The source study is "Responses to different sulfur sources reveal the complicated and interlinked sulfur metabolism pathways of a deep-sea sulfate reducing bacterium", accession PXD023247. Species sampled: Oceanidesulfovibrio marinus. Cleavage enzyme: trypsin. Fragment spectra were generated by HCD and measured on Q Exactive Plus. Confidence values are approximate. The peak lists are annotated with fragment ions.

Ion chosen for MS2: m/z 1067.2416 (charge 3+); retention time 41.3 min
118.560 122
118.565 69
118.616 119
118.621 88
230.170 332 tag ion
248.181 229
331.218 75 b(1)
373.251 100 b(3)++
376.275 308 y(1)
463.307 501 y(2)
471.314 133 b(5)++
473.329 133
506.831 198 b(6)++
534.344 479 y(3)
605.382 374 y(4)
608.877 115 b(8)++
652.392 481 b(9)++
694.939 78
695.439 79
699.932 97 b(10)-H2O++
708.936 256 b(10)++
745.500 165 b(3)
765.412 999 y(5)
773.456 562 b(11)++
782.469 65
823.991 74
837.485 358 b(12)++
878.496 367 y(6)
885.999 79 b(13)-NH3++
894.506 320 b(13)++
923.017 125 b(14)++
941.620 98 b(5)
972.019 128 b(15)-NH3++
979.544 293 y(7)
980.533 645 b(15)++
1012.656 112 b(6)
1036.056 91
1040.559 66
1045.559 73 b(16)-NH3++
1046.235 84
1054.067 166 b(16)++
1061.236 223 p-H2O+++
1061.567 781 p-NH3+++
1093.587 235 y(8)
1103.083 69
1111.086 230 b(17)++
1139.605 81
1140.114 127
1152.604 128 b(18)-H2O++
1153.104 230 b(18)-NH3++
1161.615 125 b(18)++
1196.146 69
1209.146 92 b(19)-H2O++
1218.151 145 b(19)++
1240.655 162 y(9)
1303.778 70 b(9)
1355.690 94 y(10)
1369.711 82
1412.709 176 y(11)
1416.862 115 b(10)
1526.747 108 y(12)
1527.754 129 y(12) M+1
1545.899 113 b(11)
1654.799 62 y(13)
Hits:
- (tmt)-TGK(tmt)PVAGFSIEQNGDFNTIC(cam)AASK(tmt) - near certain
Modifications: a TMT 6/10/11-plex tag on the N-terminus, a TMT 6/10/11-plex tag on K3, carbamidomethylation on C20 and a TMT 6/10/11-plex tag on K24 | Elemental formula: C132[13C]12H230N33[15N]3O43S | Intensity explained: 87% | Bonds covered: 20 of 23 | Taxon: Oceanidesulfovibrio marinus | Observed mass: 3198.703 Da